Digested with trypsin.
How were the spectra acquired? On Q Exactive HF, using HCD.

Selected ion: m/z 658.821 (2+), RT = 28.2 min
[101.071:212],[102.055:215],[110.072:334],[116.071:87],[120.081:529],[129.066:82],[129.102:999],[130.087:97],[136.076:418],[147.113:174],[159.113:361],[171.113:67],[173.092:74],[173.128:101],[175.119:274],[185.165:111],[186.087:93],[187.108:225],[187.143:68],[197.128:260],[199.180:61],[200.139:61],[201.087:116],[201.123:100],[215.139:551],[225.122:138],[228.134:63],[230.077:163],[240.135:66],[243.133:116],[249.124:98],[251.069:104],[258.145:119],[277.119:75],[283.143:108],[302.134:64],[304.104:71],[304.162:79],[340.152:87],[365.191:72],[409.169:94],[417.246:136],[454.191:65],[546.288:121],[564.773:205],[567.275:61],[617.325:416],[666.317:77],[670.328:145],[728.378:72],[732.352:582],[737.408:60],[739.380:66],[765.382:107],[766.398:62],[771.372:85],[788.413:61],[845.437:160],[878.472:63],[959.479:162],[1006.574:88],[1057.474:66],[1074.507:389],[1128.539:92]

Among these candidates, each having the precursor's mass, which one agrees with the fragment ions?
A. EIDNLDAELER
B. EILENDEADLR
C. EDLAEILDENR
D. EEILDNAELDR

Answer: A
A count of matched b and y ions gives 10 for A, 3 for B, 2 for C and 1 for D.

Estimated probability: 99%
Annotation: y6 at 732.35 | a2 at 215.14 | y5 at 617.33 | y9 at 1074.51 | y1 at 175.12 | a1 at 102.06 | y8 at 959.48 | y7 at 845.44 | b2-H2O at 225.12 | y3 at 417.25 | y4 at 546.29 | b2 at 243.13 | b3-H2O at 340.15 | y2 at 304.16 | y9-NH3 at 1057.47 | b4-H2O at 454.19 | b5-H2O at 567.28